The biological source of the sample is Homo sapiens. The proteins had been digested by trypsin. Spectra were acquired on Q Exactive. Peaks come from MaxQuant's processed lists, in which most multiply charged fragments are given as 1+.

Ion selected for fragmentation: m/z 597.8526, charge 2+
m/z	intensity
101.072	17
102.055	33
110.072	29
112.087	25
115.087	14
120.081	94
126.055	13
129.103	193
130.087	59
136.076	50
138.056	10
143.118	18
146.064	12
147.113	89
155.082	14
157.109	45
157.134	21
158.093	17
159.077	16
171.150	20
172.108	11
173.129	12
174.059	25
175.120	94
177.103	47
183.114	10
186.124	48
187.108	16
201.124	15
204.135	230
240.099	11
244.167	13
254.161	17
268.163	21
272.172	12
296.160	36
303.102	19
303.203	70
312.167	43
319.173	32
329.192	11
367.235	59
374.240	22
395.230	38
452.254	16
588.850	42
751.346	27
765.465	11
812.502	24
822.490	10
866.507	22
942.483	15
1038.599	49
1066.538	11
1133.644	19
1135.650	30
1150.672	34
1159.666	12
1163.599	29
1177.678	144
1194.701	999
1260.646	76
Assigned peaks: 175.120 y(1)+; 329.192 y(3)+; 812.502 y(8)+; 1038.599 y(10)+; 254.161 b(2)+; 765.465 b(7)+; 866.507 b(8)+; 157.109 y(1)-H2O+; 158.093 y(1)-NH3+; 312.167 y(3)-NH3+; 588.850 p-H2O++; 1194.701 p+; 102.055 imm(E); 112.087 imm(R-NH3)
Best hit: RPEIVVATPGR
Confidence: very likely, 90%
Other candidates: n/a
Modified residues: none | Monoisotopic mass: 1193.6881 Da | Explained intensity: 44% | Protein match: ATP-dependent RNA helicase DDX24 (DDX24, Q9GZR7) | Taxon: Homo sapiens | Order not fixed by the main ion series: I4-A7, P9-G10